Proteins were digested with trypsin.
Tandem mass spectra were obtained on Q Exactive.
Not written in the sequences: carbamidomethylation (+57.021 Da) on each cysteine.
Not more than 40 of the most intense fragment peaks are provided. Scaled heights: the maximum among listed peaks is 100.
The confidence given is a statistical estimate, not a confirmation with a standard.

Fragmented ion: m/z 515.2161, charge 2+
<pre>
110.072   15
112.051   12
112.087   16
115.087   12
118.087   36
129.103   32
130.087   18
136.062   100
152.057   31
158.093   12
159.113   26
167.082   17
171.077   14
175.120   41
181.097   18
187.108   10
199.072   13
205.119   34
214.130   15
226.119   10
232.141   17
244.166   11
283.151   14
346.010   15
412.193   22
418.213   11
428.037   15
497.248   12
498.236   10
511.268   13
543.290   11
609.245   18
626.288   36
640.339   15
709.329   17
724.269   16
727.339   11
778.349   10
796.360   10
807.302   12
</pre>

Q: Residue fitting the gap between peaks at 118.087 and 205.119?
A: Gap: 87.032 | Match: serine (S) | Residue mass: 87.032

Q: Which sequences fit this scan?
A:
- RGS[Phospho]EVDTSV: high

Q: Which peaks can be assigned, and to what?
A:
- 112.09: immonium R-NH3
- 118.09: y1+
- 187.11: y2-H2O+
- 205.12: y2+
- 214.13: b2+
- 283.15: b3-H3PO4+
- 412.19: b4-H3PO4+
- 511.27: b5-H3PO4+
- 609.25: b5+
- 626.29: b6-H3PO4+
- 724.27: b6+
- 727.34: b7-H3PO4+
- 807.30: b7-H2O+

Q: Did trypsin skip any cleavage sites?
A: 1, after R1.

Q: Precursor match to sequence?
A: By calculation the m/z is 515.2161, which means an error of +0.1 ppm.

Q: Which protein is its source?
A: non-specific serine/threonine protein kinase (pod-6, V5IQR8), residues 920 to 928.

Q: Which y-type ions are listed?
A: y1 and y2.